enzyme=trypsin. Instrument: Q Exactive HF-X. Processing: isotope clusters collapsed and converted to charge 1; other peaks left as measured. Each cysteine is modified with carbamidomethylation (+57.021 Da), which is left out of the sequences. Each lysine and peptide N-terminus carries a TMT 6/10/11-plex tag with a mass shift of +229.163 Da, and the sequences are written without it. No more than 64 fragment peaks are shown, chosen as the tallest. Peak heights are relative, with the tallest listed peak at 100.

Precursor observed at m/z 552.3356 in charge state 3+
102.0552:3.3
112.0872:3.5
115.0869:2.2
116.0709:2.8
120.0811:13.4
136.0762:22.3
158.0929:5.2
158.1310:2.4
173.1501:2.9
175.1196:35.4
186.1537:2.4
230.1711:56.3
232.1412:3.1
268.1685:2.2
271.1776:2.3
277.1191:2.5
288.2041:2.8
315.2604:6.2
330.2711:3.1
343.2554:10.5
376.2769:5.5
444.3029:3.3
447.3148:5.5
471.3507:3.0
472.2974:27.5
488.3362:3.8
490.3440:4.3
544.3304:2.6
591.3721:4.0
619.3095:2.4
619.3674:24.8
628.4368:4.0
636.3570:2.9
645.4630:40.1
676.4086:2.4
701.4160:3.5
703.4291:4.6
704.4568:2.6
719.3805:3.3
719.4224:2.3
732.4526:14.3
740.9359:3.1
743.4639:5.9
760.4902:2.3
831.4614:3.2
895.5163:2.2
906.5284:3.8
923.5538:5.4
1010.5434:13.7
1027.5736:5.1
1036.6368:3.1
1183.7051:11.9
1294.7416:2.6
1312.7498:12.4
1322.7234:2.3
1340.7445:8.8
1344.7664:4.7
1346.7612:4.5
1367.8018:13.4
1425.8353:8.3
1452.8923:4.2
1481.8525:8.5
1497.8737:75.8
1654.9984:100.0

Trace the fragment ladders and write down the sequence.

The 3+ precursor ion, m/z 552.3356, has neutral mass 1653.985 Da.

Series: y; read from: C-terminus; start: water plus a proton (19.018):
y1 175.1196: +156.1018 = R
y2 288.2041: +113.0845 = L/I
y3 645.4630: +357.2589 = K(+229.16)
y4 760.4902: +115.0272 = D
y5 923.5538: +163.0636 = Y
y6 1036.6368: +113.0830 = L/I
y7 1183.7051: +147.0683 = F
y8 1312.7498: +129.0447 = E
Subtract the last y ion from the whole peptide (MH+): 342.24 = L/I with the terminal +229.16

Series: b; read from: N-terminus; start: a proton (1.007):
b1 343.2554: +342.2481 = L/I with the terminal +229.16
b2 472.2974: +129.0420 = E
b3 619.3674: +147.0700 = F
b4 732.4526: +113.0852 = L/I
b5 895.5163: +163.0637 = Y
b6 1010.5434: +115.0271 = D
b7 1367.8018: +357.2584 = K(+229.16)
What remains between the final b ion and the whole peptide (MH+, less water)? 269.18 = perhaps L/I + R (order unknown)

The matched sequence, LEFLYDKLR, has a theoretical mass of 1653.986 Da. The masses do not tell L from I, so that choice is not read from the ladders.

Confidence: 0.99
Fragment matches: 102.0552 imm E | 112.0872 imm R-NH3 | 120.0811 imm F | 136.0762 imm Y | 158.0929 y1-NH3 | 175.1196 y1 | 230.1711 tag ion | 271.1776 y2-NH3 | 277.1191 int EF | 288.2041 y2 | 315.2604 a1 | 343.2554 b1 | 444.3029 a2 | 471.3507 int KL | 472.2974 b2 | 591.3721 a3 | 619.3674 b3 | 628.4368 y3-NH3 | 636.3570 int YDK | 645.4630 y3 | 704.4568 a4 | 732.4526 b4 | 743.4639 y4-NH3 | 760.4902 y4 | 895.5163 b5 | 906.5284 y5-NH3 | 923.5538 y5 | 1010.5434 b6 | 1036.6368 y6 | 1183.7051 y7 | 1294.7416 y8-H2O | 1312.7498 y8 | 1367.8018 b7 | 1654.9984 precursor